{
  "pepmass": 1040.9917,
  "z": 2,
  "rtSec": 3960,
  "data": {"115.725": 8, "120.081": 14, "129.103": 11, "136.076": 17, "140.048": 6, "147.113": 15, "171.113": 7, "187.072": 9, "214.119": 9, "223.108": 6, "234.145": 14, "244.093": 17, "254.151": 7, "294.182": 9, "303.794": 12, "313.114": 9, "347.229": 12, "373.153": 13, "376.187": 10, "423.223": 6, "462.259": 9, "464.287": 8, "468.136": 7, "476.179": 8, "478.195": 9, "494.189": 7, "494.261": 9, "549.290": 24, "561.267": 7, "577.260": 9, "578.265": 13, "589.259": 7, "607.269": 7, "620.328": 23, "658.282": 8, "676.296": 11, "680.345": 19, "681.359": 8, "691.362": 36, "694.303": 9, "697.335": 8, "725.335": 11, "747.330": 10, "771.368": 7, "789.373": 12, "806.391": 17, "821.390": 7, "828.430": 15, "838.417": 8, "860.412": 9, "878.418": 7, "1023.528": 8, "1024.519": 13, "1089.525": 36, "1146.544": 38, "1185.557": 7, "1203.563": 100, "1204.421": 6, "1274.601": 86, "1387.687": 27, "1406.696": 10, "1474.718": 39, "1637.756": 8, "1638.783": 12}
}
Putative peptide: IGEGSYSLAGGPWDAASDLSK (confidence 90%)
Theoretical neutral mass: 2079.9749 Da; Precursor mass error: -2.9 ppm; Bonds covered: 15 of 20; Protein: Ribosomal protein S6 kinase (LOC116305820, A0A6P8IWA5)
Peak identities: y1-H2O+ 129.10, imm. Y 136.08, y1+ 147.11, b2+ 171.11, internal-GE 187.07, y2+ 234.15, internal-GEG 244.09, y3+ 347.23, internal-WDA 373.15, y4+ 462.26, y5+ 549.29, b6-H2O+ 589.26, b6+ 607.27, y6+ 620.33, b7-H2O+ 676.30, y7+ 691.36, b7+ 694.30, b8-H2O+ 789.37, y8+ 806.39, b9-H2O+ 860.41, b9+ 878.42, b12+ 1089.53, y11+ 1146.54, y12-H2O+ 1185.56, y12+ 1203.56, y13+ 1274.60, y14+ 1387.69, y15+ 1474.72

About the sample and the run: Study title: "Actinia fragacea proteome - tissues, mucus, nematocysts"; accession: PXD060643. Sample species: Actinia fragacea. Sample details: extract: SDT buffer protein extract, trypsin digest. The proteins underwent trypsin digestion. Precursors were fragmented using HCD; instrument: Q Exactive HF.